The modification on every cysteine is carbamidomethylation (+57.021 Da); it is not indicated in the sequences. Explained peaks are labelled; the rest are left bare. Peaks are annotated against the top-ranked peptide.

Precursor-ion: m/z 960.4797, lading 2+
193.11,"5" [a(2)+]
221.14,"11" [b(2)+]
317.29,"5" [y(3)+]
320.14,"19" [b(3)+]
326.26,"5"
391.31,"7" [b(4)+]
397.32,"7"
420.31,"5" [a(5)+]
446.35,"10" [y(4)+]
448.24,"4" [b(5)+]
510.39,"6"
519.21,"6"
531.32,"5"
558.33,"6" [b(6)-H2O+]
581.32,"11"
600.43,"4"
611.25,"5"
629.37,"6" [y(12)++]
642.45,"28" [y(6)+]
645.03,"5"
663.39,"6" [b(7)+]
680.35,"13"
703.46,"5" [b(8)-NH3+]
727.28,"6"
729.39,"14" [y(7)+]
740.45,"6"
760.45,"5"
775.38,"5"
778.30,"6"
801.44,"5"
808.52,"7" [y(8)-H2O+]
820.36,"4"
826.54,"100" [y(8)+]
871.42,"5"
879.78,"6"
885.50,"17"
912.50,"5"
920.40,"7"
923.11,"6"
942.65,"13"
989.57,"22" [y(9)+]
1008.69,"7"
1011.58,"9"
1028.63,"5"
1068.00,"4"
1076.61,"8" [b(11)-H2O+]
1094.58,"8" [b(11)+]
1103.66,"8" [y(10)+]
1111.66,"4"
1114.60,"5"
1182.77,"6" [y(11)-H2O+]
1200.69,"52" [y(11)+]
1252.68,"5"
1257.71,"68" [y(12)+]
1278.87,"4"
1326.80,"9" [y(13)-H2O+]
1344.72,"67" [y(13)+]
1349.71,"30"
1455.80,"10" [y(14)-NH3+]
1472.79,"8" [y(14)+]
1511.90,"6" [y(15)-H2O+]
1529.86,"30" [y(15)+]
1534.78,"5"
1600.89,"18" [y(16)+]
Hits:
- GYVAGQSGPNYPSPVEAVK (0.99)
Elemental formula: C86H130N22O28 | Matched intensity: 70% | Backbone bonds with an ion: 14 of 18 | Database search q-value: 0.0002

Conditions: Protease: trypsin. Which instrument? Orbitrap Fusion Lumos. The fragment scans are low resolution (about ±0.5 m/z).